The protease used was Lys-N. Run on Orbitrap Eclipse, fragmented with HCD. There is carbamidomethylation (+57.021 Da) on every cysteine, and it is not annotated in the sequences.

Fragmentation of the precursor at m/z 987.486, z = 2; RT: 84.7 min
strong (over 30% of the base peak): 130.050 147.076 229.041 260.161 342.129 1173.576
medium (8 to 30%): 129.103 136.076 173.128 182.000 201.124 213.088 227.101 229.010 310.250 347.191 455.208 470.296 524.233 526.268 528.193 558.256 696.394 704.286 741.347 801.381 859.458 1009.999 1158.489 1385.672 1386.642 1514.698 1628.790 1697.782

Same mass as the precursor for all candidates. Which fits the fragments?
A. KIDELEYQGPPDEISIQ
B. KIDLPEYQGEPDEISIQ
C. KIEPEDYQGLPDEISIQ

The answer is KIDLPEYQGEPDEISIQ, option B. The b and y ion matches total 6 for A, 9 for B and 6 for C.

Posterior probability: 0.99
Fragment ions: 130.050 y1-NH3, 136.076 immonium Y, 147.076 y1, 173.128 internal IS-CO, 201.124 internal IS, 213.088 internal PD, 227.101 internal PE, 260.161 y2, 342.129 internal EPD, 347.191 y3, 470.296 b4, 696.394 b6, 704.286 internal PEYQGE, 859.458 b7, 1173.576 b10, 1385.672 b12, 1514.698 b13, 1697.782 b15-NH3